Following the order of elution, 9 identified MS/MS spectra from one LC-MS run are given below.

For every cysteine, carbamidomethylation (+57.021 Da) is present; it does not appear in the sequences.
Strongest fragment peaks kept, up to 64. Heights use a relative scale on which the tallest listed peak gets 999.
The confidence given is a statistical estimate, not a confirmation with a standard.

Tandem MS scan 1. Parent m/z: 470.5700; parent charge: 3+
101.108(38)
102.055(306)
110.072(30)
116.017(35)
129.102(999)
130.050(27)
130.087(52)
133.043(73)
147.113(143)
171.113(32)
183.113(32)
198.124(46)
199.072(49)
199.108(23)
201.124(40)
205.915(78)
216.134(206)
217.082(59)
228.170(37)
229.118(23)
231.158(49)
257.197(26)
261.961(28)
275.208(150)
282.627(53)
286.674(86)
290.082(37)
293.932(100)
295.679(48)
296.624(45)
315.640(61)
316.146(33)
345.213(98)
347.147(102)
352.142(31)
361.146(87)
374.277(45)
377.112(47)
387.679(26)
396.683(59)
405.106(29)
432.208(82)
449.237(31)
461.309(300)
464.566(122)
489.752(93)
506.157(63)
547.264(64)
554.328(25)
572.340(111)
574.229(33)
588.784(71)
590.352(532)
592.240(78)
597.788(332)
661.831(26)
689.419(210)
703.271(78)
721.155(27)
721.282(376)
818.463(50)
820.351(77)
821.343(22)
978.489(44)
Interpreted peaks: y1 at 147.11 | y2 at 275.21 | y3 at 374.28 | y4 at 461.31 | y4^2 at 231.16 | y5 at 590.35 | y5^2 at 295.68 | y6 at 689.42 | y6^2 at 345.21 | y7 at 818.46 | y8 at 978.49 | y8^2 at 489.75 | y9^2 at 547.26 | y10^2 at 597.79 | y11^2 at 661.83 | b2 at 216.13 | b4 at 432.21 | b5 at 592.24 | b5^2 at 296.62 | b6 at 721.28 | b6^2 at 361.15 | b7 at 820.35 | y1-H2O at 129.10 | y1-NH3 at 130.09 | y2-H2O at 257.20 | y5-H2O at 572.34 | y5-H2O^2 at 286.67 | y10-H2O^2 at 588.78 | b2-H2O at 198.12 | b2-NH3 at 199.11 | b5-H2O at 574.23 | b6-H2O at 703.27 | b6-H2O^2 at 352.14 | parent-H2O^3 at 464.57 | internal TD-H2O at 199.07 | internal EV-CO at 201.12 | internal TD at 217.08 | internal VK at 228.17 | internal EV at 229.12 | internal CE at 290.08 | internal TDC at 377.11 | internal DCE at 405.11 | internal TDCE at 506.16 | immonium K at 101.11 | immonium E at 102.06 | immonium C(cam) at 133.04
Sequence: SKTDCEVESVKK (prob. 99%)
Bonds covered: 11 of 11
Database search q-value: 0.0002
Neutral mass: 1408.688 Da
Order not shown by the fragments: none

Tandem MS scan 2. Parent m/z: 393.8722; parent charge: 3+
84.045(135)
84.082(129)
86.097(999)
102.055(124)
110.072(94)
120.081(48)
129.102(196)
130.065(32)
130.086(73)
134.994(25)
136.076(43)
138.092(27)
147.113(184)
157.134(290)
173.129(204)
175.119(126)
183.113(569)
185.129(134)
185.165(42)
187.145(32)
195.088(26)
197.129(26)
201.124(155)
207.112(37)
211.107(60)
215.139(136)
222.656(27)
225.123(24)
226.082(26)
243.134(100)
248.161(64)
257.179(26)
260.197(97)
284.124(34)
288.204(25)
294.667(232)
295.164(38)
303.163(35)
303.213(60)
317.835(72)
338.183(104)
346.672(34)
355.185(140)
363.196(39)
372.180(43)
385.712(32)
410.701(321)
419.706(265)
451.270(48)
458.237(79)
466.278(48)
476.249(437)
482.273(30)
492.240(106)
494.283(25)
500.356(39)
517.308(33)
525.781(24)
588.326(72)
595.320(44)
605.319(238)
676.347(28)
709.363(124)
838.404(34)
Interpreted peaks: y1 at 175.12 | y2 at 338.18 | y3 at 466.28 | y4 at 595.32 | y5 at 709.36 | y5^2 at 355.19 | y6 at 838.40 | y6^2 at 419.71 | y7^2 at 476.25 | y7^3 at 317.84 | y8^2 at 525.78 | y5-NH3^2 at 346.67 | y6-H2O^2 at 410.70 | b2-H2O at 211.11 | a1 at 102.06 | a2 at 201.12 | internal LE-CO at 215.14 | internal LE-H2O at 225.12 | internal LE at 243.13 | immonium E-H2O at 84.05 | immonium K-NH3 at 84.08 | immonium L/I at 86.10 | immonium Y at 136.08
Sequence: EVLENEKYR (prob. 99%)
Bonds covered: 8 of 8
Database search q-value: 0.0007
Protein match: glucuronosyltransferase (WBGene00091933, A0A2A6CZ85)
Location: 1492-1500
Neutral mass: 1178.595 Da
Order not shown by the fragments: none

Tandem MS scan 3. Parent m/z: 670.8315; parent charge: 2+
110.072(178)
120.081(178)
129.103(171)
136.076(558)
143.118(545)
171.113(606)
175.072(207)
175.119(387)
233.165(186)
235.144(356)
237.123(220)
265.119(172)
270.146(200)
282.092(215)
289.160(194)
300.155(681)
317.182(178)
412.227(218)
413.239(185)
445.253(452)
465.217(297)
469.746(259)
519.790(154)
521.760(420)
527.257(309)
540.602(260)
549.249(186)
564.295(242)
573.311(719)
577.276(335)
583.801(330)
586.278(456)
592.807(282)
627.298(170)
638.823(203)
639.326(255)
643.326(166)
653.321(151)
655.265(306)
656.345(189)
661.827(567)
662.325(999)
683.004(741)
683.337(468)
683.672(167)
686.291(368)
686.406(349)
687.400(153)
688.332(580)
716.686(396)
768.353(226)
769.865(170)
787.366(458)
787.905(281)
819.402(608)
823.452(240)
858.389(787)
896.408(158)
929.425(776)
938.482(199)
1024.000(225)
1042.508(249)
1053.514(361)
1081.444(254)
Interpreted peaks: y1 at 175.12 | y2 at 289.16 | y4 at 445.25 | y5 at 573.31 | y6 at 686.41 | y7 at 823.45 | y7^2 at 412.23 | y8 at 938.48 | y8^2 at 469.75 | y9 at 1053.51 | y9^2 at 527.26 | y10^2 at 583.80 | b2 at 175.07 | b6 at 655.27 | b7 at 768.35 | b8 at 896.41 | b3-H2O at 270.15 | parent-H2O^2 at 661.83 | parent-NH3^2 at 662.33 | immonium H at 110.07
Sequence: SSLDDHIQGVNR (prob. 99%)
Bonds covered: 9 of 11
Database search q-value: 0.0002
Protein match: Eukaryotic translation initiation factor 3 subunit K (WBGene00092209, A0A8R1Y8K4)
Location: 2013-2024
Neutral mass: 1339.648 Da
Order not shown by the fragments: G9-V10

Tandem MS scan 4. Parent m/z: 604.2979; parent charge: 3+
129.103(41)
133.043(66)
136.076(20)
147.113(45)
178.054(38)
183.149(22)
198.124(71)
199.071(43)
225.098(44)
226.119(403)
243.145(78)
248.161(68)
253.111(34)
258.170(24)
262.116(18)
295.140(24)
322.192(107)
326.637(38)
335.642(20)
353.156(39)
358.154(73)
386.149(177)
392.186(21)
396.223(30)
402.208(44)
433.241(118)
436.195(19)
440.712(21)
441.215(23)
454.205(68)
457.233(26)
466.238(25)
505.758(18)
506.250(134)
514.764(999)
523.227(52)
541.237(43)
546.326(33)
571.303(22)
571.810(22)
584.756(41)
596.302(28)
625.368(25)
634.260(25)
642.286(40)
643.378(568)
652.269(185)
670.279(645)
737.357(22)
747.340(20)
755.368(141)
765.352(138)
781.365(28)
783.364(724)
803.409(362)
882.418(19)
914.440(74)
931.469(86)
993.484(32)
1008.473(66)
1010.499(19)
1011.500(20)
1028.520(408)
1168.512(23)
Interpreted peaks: y1 at 147.11 | y2 at 248.16 | y4 at 433.24 | y5 at 546.33 | y6 at 643.38 | y6^2 at 322.19 | y7 at 803.41 | y7^2 at 402.21 | y8 at 931.47 | y8^2 at 466.24 | y9 at 1028.52 | y9^2 at 514.76 | y10^2 at 571.30 | b2 at 225.10 | b3 at 353.16 | b4 at 454.21 | b5 at 541.24 | b6 at 670.28 | b6^2 at 335.64 | b7 at 783.36 | b7^2 at 392.19 | b8^2 at 440.71 | b9 at 1008.47 | b10 at 1168.51 | b10^2 at 584.76 | y1-H2O at 129.10 | y6-H2O at 625.37 | y8-NH3 at 914.44 | y8-H2O^2 at 457.23 | y9-NH3 at 1011.50 | y9-H2O^2 at 505.76 | y9-NH3^2 at 506.25 | b4-H2O at 436.20 | b5-H2O at 523.23 | b5-H2O^2 at 262.12 | b6-H2O at 652.27 | b6-H2O^2 at 326.64 | b7-H2O at 765.35 | a6 at 642.29 | a7 at 755.37 | internal PQ-CO at 198.12 | internal PQ at 226.12 | internal PQC at 386.15 | internal PLGQ at 396.22 | immonium C(cam) at 133.04 | b8^2 13C at 441.22 | y10^2 13C at 571.81
Sequence: HSQTSEIPQCPLGQTK (prob. 99%)
Bonds covered: 13 of 15
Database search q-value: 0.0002
Protein match: Let-2 (WBGene00107315, A0A2A6C679)
Location: 1533-1548
Neutral mass: 1809.872 Da
Order not shown by the fragments: H1-S2, G13-Q14

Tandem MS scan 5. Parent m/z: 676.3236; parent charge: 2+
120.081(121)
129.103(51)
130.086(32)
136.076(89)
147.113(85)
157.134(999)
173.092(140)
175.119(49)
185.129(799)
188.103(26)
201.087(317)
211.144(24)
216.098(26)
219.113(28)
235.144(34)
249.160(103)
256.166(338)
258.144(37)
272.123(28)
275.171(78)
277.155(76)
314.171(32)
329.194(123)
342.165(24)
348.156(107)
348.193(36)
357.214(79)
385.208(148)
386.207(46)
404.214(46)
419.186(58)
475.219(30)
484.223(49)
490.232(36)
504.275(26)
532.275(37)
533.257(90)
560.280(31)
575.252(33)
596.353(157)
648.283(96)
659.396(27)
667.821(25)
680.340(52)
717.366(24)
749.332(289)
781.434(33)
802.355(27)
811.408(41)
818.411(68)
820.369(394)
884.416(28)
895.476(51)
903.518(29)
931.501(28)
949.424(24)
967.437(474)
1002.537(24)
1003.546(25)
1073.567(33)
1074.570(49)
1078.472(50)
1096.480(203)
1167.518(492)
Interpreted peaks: y1 at 147.11 | y2 at 275.17 | y3 at 404.21 | y4 at 533.26 | y5 at 648.28 | y6 at 749.33 | y7 at 820.37 | y8 at 967.44 | y8^2 at 484.22 | y9 at 1096.48 | y10 at 1167.52 | b2 at 185.13 | b3 at 256.17 | b4 at 385.21 | b5 at 532.28 | y1-H2O at 129.10 | y1-NH3 at 130.09 | y2-NH3 at 258.14 | y3-H2O at 386.21 | y7-H2O at 802.36 | y8-H2O at 949.42 | y8-H2O^2 at 475.22 | y9-H2O at 1078.47 | y10-H2O^2 at 575.25 | a2 at 157.13 | a4 at 357.21 | internal AT at 173.09 | internal AE at 201.09 | internal FA at 219.11 | internal IAE at 314.17 | internal AEF at 348.16 | immonium F at 120.08
Sequence: AIAEFATDEEQK (prob. 99%)
Bonds covered: 10 of 11
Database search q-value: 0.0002
Protein match: NADPH--cytochrome P450 reductase (WBGene00205847, A0A2A6BPH5)
Location: 384-395
Neutral mass: 1350.633 Da
Order not shown by the fragments: A1-I2

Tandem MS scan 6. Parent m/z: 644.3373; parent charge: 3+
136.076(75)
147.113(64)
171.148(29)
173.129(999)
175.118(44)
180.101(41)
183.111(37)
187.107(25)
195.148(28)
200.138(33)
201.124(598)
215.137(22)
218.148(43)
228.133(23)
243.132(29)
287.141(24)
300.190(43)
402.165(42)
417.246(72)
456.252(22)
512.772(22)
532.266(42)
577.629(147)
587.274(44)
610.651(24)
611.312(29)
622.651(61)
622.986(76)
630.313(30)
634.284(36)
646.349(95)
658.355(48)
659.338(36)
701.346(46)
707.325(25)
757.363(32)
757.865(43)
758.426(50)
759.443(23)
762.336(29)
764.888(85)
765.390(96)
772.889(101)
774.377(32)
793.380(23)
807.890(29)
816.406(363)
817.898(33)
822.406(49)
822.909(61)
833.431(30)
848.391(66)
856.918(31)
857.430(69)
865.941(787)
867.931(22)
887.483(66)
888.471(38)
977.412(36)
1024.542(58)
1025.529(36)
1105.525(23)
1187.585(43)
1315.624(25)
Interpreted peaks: y1 at 147.11 | y2 at 218.15 | y4 at 417.25 | y5 at 532.27 | y7 at 758.43 | y8 at 887.48 | y9 at 1024.54 | y9^2 at 512.77 | y10 at 1187.59 | y11^2 at 658.36 | y13^2 at 772.89 | y14^2 at 816.41 | y15^2 at 865.94 | y15^3 at 577.63 | y16^3 at 610.65 | b2 at 201.12 | b3 at 300.19 | b10^2 at 587.27 | b13^2 at 757.87 | b15^2 at 857.43 | y2-H2O at 200.14 | y14-NH3^2 at 807.89 | y15-H2O^2 at 856.92 | b2-H2O at 183.11 | a2 at 173.13 | internal VS at 187.11 | internal EL-CO at 215.14 | internal EL at 243.13 | immonium Y at 136.08
Sequence: TVVSNDKYHELLDQAAK (prob. 99%)
Bonds covered: 13 of 16
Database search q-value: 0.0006
Protein match: Clu-1 (WBGene00090492, A0A2A6BQ33)
Location: 538-554
Neutral mass: 1929.990 Da
Order not shown by the fragments: N5-D6, Q14-A15

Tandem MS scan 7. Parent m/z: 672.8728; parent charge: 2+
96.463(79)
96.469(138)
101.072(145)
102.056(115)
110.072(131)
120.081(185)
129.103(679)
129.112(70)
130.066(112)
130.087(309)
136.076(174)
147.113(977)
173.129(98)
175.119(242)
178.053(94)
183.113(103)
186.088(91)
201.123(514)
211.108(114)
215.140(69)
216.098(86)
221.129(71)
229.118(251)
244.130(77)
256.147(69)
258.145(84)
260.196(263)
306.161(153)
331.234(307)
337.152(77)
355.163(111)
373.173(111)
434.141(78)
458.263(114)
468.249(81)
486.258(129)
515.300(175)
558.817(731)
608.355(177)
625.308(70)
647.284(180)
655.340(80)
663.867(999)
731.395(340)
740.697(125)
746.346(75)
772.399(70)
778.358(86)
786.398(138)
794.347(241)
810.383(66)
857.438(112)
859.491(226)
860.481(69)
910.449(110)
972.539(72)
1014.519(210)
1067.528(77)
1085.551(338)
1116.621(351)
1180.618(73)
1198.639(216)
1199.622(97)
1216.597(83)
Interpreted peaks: y1 at 147.11 | y2 at 260.20 | y3 at 331.23 | y7 at 731.40 | y8 at 859.49 | y10^2 at 515.30 | y11 at 1116.62 | y11^2 at 558.82 | y12^2 at 608.36 | b2 at 229.12 | b4 at 373.17 | b5 at 486.26 | b8 at 786.40 | b10 at 1014.52 | b11 at 1085.55 | b12 at 1198.64 | y1-H2O at 129.10 | y1-NH3 at 130.09 | b2-H2O at 211.11 | b4-H2O at 355.16 | b5-H2O at 468.25 | b11-H2O at 1067.53 | b12-H2O at 1180.62 | a1 at 102.06 | a2 at 201.12 | a5 at 458.26 | parent-H2O^2 at 663.87 | internal VSG at 244.13 | internal SGL at 258.15
Sequence: EVSGLKGDLDAIK (prob. 99%)
Bonds covered: 10 of 12
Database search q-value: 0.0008
Protein match: Eef-1B.2 (WBGene00098222, A0A2A6C6J8)
Location: 86-98
Neutral mass: 1343.731 Da
Order not shown by the fragments: G7-D8, L9-D10

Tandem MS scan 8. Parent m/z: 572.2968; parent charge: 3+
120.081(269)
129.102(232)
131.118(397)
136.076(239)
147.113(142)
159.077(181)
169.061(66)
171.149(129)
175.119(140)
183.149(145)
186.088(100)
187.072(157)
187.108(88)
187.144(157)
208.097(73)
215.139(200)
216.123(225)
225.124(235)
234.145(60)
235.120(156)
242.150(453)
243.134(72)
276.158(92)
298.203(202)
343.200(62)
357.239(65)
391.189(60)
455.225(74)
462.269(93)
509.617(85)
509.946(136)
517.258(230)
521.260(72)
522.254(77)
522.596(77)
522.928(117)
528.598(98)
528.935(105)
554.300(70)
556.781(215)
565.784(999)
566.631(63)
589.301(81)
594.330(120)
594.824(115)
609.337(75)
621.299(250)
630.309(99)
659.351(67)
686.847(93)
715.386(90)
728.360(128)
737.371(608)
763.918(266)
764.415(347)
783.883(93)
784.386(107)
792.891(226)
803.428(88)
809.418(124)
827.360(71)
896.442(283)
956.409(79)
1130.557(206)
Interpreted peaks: y1 at 175.12 | y4 at 462.27 | y5 at 609.34 | y7 at 809.42 | y8 at 896.44 | y9^2 at 517.26 | y10 at 1130.56 | y10^2 at 565.78 | y11^2 at 630.31 | y12^2 at 686.85 | y13^2 at 737.37 | b2 at 242.15 | b3 at 343.20 | y10-H2O^2 at 556.78 | y11-H2O^2 at 621.30 | y13-H2O^2 at 728.36 | y14-NH3^2 at 792.89 | b2-NH3 at 225.12 | internal SA at 159.08 | internal SV at 187.11 | internal TL-CO at 187.14 | internal TL at 215.14 | internal PH at 235.12 | internal LE at 243.13 | immonium F at 120.08
Sequence: LQTLEPHSAEFSVTR (prob. 99%)
Bonds covered: 10 of 14
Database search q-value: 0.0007
Protein match: Lon protease homolog (WBGene00282442, A0A2A6BMS4)
Location: 194-208
Neutral mass: 1713.869 Da
Order not shown by the fragments: L1-Q2, A9-E10, S12-T14

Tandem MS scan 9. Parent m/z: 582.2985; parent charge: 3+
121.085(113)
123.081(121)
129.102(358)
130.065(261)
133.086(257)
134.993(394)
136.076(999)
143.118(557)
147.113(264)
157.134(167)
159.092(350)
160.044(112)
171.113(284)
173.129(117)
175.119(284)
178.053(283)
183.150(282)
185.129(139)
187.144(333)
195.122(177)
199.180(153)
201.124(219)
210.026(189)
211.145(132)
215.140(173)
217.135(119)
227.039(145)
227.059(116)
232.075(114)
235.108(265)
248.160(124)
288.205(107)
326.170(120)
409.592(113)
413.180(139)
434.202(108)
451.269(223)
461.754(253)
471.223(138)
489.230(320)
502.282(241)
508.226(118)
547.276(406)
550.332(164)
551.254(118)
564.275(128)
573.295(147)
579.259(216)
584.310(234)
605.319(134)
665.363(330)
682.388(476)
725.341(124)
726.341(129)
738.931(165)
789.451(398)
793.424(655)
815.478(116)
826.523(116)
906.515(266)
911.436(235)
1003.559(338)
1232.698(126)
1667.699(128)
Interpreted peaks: y1 at 175.12 | y2 at 288.21 | y3 at 451.27 | y4 at 550.33 | y5 at 665.36 | y6 at 793.42 | y7 at 906.52 | y8 at 1003.56 | y8^2 at 502.28 | b2 at 232.08 | b5 at 579.26 | internal CSFI at 508.23 | immonium Y at 136.08
Sequence: ACSFIYPLQDVYIR (prob. 99%)
Bonds covered: 10 of 13
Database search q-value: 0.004
Neutral mass: 1743.874 Da
Order not shown by the fragments: A1-C2, S3-I5

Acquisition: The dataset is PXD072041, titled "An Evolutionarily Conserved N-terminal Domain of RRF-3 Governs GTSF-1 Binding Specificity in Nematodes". The study covers Caenorhabditis briggsae and Pristionchus pacificus. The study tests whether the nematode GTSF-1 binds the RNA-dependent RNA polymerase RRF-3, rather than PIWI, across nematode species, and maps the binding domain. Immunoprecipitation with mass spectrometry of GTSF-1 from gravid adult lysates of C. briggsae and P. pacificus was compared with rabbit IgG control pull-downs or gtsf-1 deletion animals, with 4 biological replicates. Gravid adult lysate immunoprecipitation; short SDS-PAGE run, in-gel trypsin digestion, StageTip desalting; nano-LC C18 94 min gradient on Q Exactive Plus, top 10 data-dependent acquisition, label-free quantification with MaxQuant. The sample: material: whole animals (gravid adults); genotype: wild type; treatment: IgG control (rabbit IgG); time: adult; extract: immunoprecipitation. Enzyme: trypsin. For these measurements the instrument was Q Exactive Plus and fragmentation was done by HCD.